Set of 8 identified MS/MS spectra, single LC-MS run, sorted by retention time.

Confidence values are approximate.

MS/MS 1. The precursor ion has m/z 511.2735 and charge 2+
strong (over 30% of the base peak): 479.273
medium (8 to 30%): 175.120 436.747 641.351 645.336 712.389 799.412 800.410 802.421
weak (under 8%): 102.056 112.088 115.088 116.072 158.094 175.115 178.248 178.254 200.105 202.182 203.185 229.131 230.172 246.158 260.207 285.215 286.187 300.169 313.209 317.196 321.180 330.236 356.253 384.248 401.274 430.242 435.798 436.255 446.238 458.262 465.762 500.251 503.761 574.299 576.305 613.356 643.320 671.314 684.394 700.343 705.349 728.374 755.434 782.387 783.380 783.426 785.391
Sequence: (tmt)-M(ox)AQEAAR
Estimated confidence: 0.99
Theoretical neutral mass: 1020.5225 Da
Annotation:
479.273,prec-CH4SO^2
175.120,y1
641.351,b4-CH4SO
712.389,b5-CH4SO
645.336,y6
317.196,y3
230.172,whole tag
783.426,b6-CH4SO
158.094,y1-NH3
229.131,y2-NH3
384.248,b2-CH4SO
705.349,b4
574.299,y5
300.169,y3-NH3
576.305,b3
112.088,immonium R-NH3
246.158,y2
446.238,y4
102.056,immonium E

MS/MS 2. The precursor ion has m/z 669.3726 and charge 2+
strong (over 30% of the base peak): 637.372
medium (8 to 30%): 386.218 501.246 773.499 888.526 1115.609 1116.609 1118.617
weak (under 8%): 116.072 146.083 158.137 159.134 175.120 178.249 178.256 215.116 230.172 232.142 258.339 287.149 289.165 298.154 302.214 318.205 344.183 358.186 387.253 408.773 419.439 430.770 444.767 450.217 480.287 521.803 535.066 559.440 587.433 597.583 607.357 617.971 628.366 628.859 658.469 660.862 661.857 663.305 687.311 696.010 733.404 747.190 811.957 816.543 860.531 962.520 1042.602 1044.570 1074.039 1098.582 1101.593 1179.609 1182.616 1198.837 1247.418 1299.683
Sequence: (tmt)-K(tmt)ADDAM(ox)GR
Estimated confidence: 0.99
Theoretical neutral mass: 1336.7175 Da
Annotation:
637.372,prec-CH4SO^2
386.218,y4-CH4SO
888.526,b4
773.499,b3
501.246,y5-CH4SO
230.172,whole tag
444.767,b4^2
175.120,y1
860.531,a4
232.142,y2
450.217,y4
559.440,a1
687.311,y7-CH4SO
587.433,b1
660.862,prec-NH3^2
1042.602,b6-CH4SO
480.287,b5^2
658.469,b2
215.116,y2-NH3

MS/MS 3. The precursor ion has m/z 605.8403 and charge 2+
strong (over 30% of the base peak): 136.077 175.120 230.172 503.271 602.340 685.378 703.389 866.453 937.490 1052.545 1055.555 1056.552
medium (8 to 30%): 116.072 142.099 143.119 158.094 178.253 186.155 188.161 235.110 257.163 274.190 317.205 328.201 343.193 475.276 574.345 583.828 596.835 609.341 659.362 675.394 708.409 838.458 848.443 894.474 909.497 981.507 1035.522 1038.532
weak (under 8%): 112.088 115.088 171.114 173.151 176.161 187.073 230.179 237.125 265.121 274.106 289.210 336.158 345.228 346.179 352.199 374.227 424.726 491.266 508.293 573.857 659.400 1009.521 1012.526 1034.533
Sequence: (tmt)-SGEVTYAVR
Estimated confidence: 0.99
Theoretical neutral mass: 1209.6556 Da
Annotation:
175.120,y1
703.389,b5
136.077,immonium Y
503.271,b3
230.172,whole tag
866.453,b6
602.340,b4
937.490,b7
685.378,b5-H2O
894.474,y8
158.094,y1-NH3
708.409,y6
257.163,y2-NH3
838.458,a6
475.276,a3
574.345,a4
328.201,y3-NH3
848.443,b6-H2O
317.205,b1
596.835,prec-H2O^2
609.341,y5
675.394,a5
909.497,a7
143.119,int AV-CO
274.190,y2
235.110,int YA
237.125,int TY-CO
345.228,y3
508.293,y4
374.227,b2
171.114,int AV
289.210,a1
336.158,int TYA
187.073,int GE
265.121,int TY
112.088,immonium R-NH3
491.266,y4-NH3

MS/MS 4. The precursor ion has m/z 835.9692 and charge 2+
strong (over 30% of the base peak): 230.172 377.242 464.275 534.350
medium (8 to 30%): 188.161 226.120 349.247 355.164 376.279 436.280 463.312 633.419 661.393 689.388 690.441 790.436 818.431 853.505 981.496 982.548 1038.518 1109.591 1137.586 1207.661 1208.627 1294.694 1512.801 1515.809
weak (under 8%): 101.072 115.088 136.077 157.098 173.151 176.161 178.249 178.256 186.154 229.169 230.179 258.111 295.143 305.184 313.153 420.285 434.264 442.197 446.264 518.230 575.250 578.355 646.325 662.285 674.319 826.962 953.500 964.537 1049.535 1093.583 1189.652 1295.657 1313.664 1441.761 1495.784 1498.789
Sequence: (tmt)-FSPQEYGVASK(tmt)
Estimated confidence: 0.99
Theoretical neutral mass: 1669.9081 Da
Annotation:
230.172,whole tag
377.242,b1
464.275,b2
534.350,y3
690.441,y5
1207.661,y9
349.247,a1
463.312,y2
818.431,b5
853.505,y6
1038.518,b7
436.280,a2
376.279,y1
226.120,int PQ
982.548,y7
355.164,int PQE
1137.586,b8
981.496,b6
689.388,b4
1294.694,y10
790.436,a5
661.393,a4
1109.591,a8
633.419,y4
1208.627,b9
953.500,a6
442.197,int SPQE
964.537,y7-H2O
446.264,b2-H2O
518.230,int PQEY
1093.583,y8-NH3
1295.657,b10
575.250,int PQEYG
258.111,int QE
1189.652,y9-H2O
674.319,int PQEYGV
136.077,immonium Y
826.962,prec-H2O^2
101.072,immonium Q
157.098,int GV
313.153,int SPQ
295.143,int SPQ-H2O

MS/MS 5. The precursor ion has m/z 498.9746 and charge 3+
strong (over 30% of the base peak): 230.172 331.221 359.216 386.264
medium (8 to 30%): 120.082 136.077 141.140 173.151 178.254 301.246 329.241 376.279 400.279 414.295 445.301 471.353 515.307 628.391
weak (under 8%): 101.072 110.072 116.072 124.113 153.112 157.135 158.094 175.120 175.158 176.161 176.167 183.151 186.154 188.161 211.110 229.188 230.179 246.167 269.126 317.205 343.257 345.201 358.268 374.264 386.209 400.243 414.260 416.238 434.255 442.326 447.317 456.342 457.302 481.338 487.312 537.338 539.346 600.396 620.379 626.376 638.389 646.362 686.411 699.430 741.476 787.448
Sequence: (tmt)-GEVILQSYK(tmt)
Estimated confidence: 0.90
Theoretical neutral mass: 1493.8859 Da
Annotation:
230.172,whole tag
376.279,y1
628.391,b4
515.307,b3
136.077,immonium Y
416.238,b2
626.376,y3
600.396,a4
539.346,y2
487.312,a3
358.268,y1-H2O
741.476,b5
101.072,immonium Q

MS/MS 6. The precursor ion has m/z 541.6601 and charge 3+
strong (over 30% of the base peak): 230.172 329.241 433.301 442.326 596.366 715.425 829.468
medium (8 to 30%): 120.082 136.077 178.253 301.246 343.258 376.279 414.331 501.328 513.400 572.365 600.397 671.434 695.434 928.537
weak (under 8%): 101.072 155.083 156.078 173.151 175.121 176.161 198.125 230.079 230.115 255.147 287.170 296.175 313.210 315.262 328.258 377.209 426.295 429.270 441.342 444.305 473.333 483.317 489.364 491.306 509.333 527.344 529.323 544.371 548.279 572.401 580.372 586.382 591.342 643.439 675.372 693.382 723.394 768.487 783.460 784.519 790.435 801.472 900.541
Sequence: (tmt)-LTGVDNVVYGK(tmt)
Estimated confidence: 0.99
Theoretical neutral mass: 1621.9445 Da
Annotation:
230.172,whole tag
829.468,b6
596.366,y3
433.301,y2
715.425,b5
376.279,y1
343.258,b1
501.328,b3
600.397,b4
136.077,immonium Y
695.434,y4
928.537,b7
315.262,a1
900.541,a7
426.295,b2-H2O
801.472,a6
444.305,b2
473.333,a3
572.401,a4
483.317,b3-H2O

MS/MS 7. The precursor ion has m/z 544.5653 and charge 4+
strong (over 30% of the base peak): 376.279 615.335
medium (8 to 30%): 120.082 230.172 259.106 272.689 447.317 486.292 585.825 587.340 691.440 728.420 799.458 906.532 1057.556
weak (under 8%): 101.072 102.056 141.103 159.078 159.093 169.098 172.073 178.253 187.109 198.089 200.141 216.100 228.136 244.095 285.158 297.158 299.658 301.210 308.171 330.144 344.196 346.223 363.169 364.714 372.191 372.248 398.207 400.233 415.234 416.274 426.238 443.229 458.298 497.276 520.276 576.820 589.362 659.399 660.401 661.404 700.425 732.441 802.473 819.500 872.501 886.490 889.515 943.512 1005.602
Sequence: (tmt)-AANEIASGNLVSQFPAK(tmt)
Estimated confidence: 0.99
Theoretical neutral mass: 2174.2101 Da
Annotation:
615.335,b4
376.279,y1
120.082,immonium F
447.317,y2
486.292,b3
728.420,b5
587.340,a4
272.689,y3^2
230.172,whole tag
799.458,b6
906.532,y6
691.440,y4
259.106,int SGN
1057.556,b9
372.248,b2
216.100,int SQ
301.210,b1
372.191,int SGNL
330.144,int ASGN
102.056,immonium E
700.425,a5
943.512,b8
1005.602,y7
172.073,int GN
285.158,int GNL
141.103,int PA-CO
101.072,immonium Q
886.490,b7
819.500,y5
200.141,int NL-CO
458.298,a3
228.136,int NL
169.098,int PA
802.473,y5-NH3
159.078,int AS
187.109,int VS
346.223,y4^2
198.089,int SQ-H2O
244.095,int NE
363.169,int SQF

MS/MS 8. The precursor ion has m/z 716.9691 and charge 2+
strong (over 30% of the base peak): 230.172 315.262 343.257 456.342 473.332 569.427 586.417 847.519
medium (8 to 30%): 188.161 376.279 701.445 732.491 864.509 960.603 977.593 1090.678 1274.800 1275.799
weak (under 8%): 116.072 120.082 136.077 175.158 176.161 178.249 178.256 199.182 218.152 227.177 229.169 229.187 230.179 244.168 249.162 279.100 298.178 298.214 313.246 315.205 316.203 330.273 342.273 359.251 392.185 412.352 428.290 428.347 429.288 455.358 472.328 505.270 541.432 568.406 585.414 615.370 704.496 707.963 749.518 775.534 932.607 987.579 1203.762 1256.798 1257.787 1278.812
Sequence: (tmt)-ILIYDLPK(tmt)
Estimated confidence: 0.99
Theoretical neutral mass: 1431.9107 Da
Annotation:
473.332,y2
230.172,whole tag
847.519,b5
456.342,b2
343.257,b1
586.417,y3
315.262,a1
569.427,b3
864.509,y5
376.279,y1
960.603,b6
1090.678,y7
977.593,y6
701.445,y4
732.491,b4
541.432,a3
428.347,a2
392.185,int IYD
199.182,int LI-CO
932.607,a6
505.270,int LIYD
227.177,int LI
704.496,a4
568.406,y3-H2O
136.077,immonium Y
279.100,int YD
359.251,y1-NH3
707.963,prec-H2O^2

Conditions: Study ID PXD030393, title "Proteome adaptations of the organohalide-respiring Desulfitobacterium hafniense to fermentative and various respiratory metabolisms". The sample was prepared from Desulfitobacterium hafniense DCB-2. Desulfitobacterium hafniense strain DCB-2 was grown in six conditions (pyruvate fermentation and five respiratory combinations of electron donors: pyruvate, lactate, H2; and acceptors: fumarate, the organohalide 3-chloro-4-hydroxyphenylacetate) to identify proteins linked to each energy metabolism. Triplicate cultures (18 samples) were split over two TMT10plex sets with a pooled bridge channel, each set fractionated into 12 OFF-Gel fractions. Sample details: strain: DCB-2; material: cells; extract: OFF-Gel peptide fraction; fraction: 06. For digestion, trypsin was used. Fragment spectra were generated by HCD and measured on Orbitrap Fusion Lumos.